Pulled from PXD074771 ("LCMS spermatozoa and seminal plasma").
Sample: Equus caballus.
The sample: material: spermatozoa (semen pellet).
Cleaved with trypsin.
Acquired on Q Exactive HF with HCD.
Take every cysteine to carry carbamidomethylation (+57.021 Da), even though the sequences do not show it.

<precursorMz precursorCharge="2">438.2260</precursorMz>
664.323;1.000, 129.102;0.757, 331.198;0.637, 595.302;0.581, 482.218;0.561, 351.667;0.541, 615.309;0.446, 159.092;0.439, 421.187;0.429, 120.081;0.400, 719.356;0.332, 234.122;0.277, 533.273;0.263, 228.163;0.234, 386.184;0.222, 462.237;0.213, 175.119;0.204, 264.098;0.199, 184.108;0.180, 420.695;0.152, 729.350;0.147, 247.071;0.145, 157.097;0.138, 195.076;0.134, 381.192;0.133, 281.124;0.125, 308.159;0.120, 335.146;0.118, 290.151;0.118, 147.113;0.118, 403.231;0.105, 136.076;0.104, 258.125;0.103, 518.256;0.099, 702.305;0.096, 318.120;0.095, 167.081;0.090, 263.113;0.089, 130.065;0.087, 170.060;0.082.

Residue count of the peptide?
8 residues.

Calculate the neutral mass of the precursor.
Multiplying (m/z − 1.00728) by 2 gives a neutral mass of 874.437 Da.

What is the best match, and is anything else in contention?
{"GVWAMPSK": "almost certain"}

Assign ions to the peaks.
a2 (129.10), y3 (331.20), y6-NH3++ (351.67), W immonium (159.09), y6 (719.36), y5 (533.27), y4 (462.24), b2 (157.10), y1 (147.11)

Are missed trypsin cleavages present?
No.